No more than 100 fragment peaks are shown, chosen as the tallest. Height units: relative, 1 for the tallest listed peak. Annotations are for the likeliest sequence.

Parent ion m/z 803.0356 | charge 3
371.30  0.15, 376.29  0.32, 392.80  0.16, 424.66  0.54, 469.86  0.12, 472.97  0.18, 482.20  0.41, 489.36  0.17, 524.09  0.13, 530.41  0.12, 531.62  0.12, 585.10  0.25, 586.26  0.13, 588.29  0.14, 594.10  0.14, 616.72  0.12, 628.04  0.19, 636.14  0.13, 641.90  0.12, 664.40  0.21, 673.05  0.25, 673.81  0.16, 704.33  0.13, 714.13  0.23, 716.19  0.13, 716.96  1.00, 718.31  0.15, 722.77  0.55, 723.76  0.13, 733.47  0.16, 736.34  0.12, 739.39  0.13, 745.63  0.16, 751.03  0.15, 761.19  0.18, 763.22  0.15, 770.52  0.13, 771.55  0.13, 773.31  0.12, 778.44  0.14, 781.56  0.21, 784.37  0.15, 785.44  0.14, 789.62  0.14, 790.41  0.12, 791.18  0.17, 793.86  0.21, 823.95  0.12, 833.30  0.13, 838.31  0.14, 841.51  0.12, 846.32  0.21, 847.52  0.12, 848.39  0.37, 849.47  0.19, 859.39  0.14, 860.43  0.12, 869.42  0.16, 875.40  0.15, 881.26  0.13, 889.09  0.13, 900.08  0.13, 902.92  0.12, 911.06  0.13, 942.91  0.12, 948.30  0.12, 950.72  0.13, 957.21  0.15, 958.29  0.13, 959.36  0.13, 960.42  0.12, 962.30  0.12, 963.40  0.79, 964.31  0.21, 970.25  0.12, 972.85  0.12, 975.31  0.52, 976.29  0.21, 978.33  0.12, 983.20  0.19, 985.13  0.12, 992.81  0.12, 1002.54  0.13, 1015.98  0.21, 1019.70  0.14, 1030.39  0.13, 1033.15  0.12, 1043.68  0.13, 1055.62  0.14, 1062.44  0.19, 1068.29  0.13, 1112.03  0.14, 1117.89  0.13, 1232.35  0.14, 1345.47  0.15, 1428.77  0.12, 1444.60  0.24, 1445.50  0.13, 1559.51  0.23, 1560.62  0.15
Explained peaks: 716.96 -> y10++ | 963.40 -> y6+ | 722.77 -> b11++ | 424.66 -> y5++ | 975.31 -> b7+ | 482.20 -> y6++ | 848.39 -> y5+ | 376.29 -> y1+ | 1444.60 -> b11+ | 1559.51 -> b12+ | 781.56 -> y11++ | 976.29 -> b7+ isotope | 846.32 -> b6+ | 964.31 -> y6+ isotope | 849.47 -> y5+ isotope | 983.20 -> y14++ | 1062.44 -> y7+ | 489.36 -> y2+ | 1560.62 -> b12+ isotope | 718.31 -> b5+ | 1345.47 -> b10+ | 588.29 -> y8++ | 1232.35 -> b9+ | 636.14 -> y3+ | 1445.50 -> b11+ isotope | 616.72 -> b9++ | 902.92 -> y13++ | 847.52 -> b6+ isotope
Top candidate: QWQC(+57.02)DQEPC(+57.02)LVDPDM(+15.99)IK(+229.16) [probable]
Mods: carbamidomethylation on C4, carbamidomethylation on C9, oxidation on M15 and a TMT 6/10/11-plex tag on K17
Precursor mass error: -0.3 ppm
Share of listed intensity explained: 43%
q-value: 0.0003
Measured neutral mass: 2406.085 Da
Stretches of unproven order: Q1-Q3, P8-C9, P13-D14

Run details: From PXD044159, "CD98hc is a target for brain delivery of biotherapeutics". The sample was taken from Homo sapiens. Protease: trypsin. The measurements used Orbitrap Fusion as the mass spectrometer and CID for fragmentation. Fragment m/z values are accurate only to about 0.5.